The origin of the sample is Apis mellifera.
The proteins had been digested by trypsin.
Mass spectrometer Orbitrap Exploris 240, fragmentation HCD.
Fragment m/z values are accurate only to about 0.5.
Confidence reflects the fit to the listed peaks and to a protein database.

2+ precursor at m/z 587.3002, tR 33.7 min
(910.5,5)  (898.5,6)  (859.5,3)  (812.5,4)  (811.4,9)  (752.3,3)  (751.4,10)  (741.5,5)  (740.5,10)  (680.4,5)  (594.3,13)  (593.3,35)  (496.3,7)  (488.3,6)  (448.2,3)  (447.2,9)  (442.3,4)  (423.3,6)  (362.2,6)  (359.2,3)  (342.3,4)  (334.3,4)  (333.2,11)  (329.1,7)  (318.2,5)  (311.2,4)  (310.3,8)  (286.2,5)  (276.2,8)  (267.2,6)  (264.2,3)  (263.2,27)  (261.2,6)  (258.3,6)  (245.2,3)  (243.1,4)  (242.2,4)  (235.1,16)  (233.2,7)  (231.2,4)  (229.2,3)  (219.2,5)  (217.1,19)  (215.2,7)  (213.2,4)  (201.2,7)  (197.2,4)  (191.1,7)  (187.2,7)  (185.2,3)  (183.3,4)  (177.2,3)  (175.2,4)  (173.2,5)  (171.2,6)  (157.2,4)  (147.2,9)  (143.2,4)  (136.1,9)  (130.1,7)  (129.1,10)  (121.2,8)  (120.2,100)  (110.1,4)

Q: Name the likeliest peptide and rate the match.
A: AGFFAEQLYK (confidence 99%)

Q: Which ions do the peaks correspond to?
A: 147.2: y1; 310.3: y2; 680.4: y5; 898.5: y7; 129.1: b2; 276.2: b3; 258.3: b3-H2O; 751.4: y6 or b7; 120.2: F immonium; 136.1: Y immonium

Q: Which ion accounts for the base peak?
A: The peak at m/z 120.2 is assigned to F immonium, which represents the immonium ion of phenylalanine.

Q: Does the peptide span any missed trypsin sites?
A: None.

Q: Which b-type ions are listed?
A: b2 and b3.

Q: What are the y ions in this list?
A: y1, y2, y5 and y7.